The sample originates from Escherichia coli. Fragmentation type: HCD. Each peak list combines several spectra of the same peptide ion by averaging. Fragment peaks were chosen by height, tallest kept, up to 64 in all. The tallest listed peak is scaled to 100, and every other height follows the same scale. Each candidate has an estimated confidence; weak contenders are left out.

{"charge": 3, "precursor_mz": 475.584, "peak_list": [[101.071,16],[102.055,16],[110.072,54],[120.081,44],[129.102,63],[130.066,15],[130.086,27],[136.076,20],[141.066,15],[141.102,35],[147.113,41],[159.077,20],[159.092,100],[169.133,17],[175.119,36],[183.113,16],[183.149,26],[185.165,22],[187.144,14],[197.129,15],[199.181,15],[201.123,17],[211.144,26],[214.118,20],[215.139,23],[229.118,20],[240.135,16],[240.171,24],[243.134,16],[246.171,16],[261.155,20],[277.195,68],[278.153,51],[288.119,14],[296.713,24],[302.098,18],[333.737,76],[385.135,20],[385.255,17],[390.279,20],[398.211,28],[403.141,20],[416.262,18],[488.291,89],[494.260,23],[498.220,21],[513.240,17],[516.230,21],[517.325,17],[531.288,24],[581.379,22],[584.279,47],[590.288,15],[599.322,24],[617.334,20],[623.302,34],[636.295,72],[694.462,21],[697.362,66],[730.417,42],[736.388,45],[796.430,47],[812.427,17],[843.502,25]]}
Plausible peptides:
1. LN(+0.98)ADTLVIADHNK, high, 99%
Molecular formula: C61H101N17O22
Theoretical neutral mass: 1423.7307 Da
Matched intensity: 28%
Backbone bonds with an ion: 9 of 12
Source protein: Phenylalanine--tRNA ligase beta subunit (pheT, P07395)
Position in protein: 297-309
Taxon: Escherichia coli
Fragment matches:
- y1, 147.113
- y2, 261.155
- y3, 398.211
- y4, 513.240
- y5, 584.279
- y6, 697.362
- y7, 796.430
- b2, 229.118
- b5, 516.230
- y1-H2O, 129.102
- y1-NH3, 130.086
- b5-H2O, 498.220
- a2, 201.123
- internal-ADT, 288.119
- internal-N(+0.98)AD, 302.098
- internal-N(+0.98)ADT, 403.141
- imm H, 110.072